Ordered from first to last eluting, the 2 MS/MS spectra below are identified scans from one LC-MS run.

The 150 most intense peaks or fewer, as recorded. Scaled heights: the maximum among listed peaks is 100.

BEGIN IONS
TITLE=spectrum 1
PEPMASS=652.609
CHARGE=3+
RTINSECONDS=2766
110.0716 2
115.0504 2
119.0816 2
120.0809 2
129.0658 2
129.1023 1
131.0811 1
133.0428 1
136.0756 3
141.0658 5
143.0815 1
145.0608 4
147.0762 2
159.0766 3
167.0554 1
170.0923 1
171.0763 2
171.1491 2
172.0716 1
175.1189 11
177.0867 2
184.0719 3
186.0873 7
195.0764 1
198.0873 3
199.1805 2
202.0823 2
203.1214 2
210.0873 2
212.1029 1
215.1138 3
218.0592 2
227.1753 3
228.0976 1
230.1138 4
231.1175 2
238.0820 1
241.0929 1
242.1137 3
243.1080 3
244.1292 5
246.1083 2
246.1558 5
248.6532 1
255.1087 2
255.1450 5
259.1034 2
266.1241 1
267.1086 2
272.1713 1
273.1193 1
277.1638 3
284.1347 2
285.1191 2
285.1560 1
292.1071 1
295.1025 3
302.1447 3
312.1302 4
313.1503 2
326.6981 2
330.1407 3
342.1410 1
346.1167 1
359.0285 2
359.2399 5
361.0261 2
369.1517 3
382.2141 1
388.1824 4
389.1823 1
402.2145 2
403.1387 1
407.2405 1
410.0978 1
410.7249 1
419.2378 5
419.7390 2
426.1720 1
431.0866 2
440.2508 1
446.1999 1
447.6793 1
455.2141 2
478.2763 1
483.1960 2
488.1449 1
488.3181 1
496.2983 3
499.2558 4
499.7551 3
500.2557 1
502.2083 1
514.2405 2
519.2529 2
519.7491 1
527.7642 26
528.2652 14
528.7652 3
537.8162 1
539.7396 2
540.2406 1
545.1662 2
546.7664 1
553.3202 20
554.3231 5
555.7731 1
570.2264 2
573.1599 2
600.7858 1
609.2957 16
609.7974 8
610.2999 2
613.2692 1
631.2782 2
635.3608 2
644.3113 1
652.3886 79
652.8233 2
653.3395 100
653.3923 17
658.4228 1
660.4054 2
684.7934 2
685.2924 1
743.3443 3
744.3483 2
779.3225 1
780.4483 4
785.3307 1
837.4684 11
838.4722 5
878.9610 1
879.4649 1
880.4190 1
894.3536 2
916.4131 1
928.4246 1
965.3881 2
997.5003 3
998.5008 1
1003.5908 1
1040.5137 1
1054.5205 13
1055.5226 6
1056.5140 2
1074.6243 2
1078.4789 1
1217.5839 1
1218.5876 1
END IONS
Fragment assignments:
imm H: 110.0716
b2: 115.0504
internal-GA: 129.0658
imm C(cam): 133.0428
imm Y: 136.0756
internal-GS: 145.0608
internal-GGG: 172.0716
y1: 175.1189
internal-GSG-H2O: 184.0719
b3: 186.0873
internal-GSG: 202.0823
a4: 215.1138
internal-GC(cam): 218.0592
b4: 243.1080
y2: 246.1558
y4²⁺: 248.6532
internal-GSGG: 259.1034
internal-GAGS: 273.1193
y5²⁺: 277.1638
internal-GQV: 285.1560
a5: 302.1447
b5-H2O: 312.1302
y6²⁺: 326.6981
b5: 330.1407
internal-C(cam)GQ: 346.1167
y3: 359.2399
b6-H2O: 369.1517
y7-NH3²⁺: 382.2141
internal-GC(cam)GQ: 403.1387
internal-VGHL: 407.2405
y8-NH3²⁺: 410.7249
y8²⁺: 419.2378
y8²⁺ iso1: 419.7390
b7-H2O: 426.1720
b8-H2O: 483.1960
y4: 496.2983
y9²⁺: 499.2558
y9²⁺ iso1: 499.7551
y9²⁺ iso2: 500.2557
y10-NH3²⁺: 519.2529
y10²⁺: 527.7642
y10²⁺ iso1: 528.2652
y10²⁺ iso2: 528.7652
y5: 553.3202
y5 iso1: 554.3231
b9-H2O: 570.2264
y11-NH3²⁺: 600.7858
y11²⁺: 609.2957
y11²⁺ iso1: 609.7974
y11²⁺ iso2: 610.2999
y6-NH3: 635.3608
y12²⁺: 684.7934
y12²⁺ iso1: 685.2924
y7: 780.4483
y15²⁺: 785.3307
y8: 837.4684
y8 iso1: 838.4722
y9: 997.5003
y9 iso1: 998.5008
y10: 1054.5205
y10 iso1: 1055.5226
y11: 1217.5839
y11 iso1: 1218.5876
Putative IDs: {"GGAGSGGGSC(triox)YGC(cam)GQVGHLAR": "fairly confident"}

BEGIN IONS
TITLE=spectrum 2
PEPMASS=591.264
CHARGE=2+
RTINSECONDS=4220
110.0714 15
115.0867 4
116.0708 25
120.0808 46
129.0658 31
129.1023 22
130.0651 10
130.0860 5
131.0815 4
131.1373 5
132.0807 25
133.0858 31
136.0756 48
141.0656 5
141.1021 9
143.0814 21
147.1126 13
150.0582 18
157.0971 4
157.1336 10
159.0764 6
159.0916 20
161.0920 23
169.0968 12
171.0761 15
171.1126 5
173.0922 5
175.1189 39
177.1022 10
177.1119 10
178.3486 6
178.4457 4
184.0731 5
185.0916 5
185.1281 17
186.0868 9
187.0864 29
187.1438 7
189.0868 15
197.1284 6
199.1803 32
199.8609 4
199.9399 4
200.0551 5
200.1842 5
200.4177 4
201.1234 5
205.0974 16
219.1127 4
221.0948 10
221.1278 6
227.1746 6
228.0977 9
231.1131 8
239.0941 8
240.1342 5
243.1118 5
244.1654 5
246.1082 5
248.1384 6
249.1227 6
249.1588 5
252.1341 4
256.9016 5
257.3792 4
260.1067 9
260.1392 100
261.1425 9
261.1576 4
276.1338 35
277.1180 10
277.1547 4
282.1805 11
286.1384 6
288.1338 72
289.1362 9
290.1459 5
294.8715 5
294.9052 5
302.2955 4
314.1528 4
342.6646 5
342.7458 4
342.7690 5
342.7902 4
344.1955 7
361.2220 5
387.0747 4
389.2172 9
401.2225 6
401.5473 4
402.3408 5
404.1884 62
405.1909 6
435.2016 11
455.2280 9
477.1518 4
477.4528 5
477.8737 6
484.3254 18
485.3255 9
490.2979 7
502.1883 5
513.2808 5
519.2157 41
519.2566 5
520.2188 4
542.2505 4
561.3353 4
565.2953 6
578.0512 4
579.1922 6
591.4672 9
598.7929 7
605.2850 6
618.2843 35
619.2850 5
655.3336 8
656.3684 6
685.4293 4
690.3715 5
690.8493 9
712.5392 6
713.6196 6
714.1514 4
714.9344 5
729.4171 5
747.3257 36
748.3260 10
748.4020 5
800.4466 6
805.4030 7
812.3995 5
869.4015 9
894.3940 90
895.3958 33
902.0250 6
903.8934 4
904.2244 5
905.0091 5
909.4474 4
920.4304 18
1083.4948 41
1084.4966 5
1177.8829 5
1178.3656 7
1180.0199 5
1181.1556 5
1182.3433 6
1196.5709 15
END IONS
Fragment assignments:
imm F: 120.0808
imm W: 159.0916
y1: 175.1189
a2: 260.1392
a2 iso1: 261.1425
b2: 288.1338
b2 iso1: 289.1362
y2: 290.1459
y3: 404.1884
y3 iso1: 405.1909
b3: 435.2016
y4-NH3: 502.1883
y4: 519.2157
y4 iso1: 520.2188
y5: 618.2843
y5 iso1: 619.2850
y6: 747.3257
y6 iso1: 748.3260
y7: 894.3940
y7 iso1: 895.3958
Putative IDs: {"TWFEVN(deam)NDR": "confident"}

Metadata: Species: Phaffia rhodozyma. Sample conditions: strain: CBS 6938; genotype: wild type; material: cells; time: 12 h culture; extract: K-ε-GG ubiquitin remnant peptide enrichment. Proteolysis: trypsin. Which instrument and fragmentation? Q Exactive HF-X and HCD.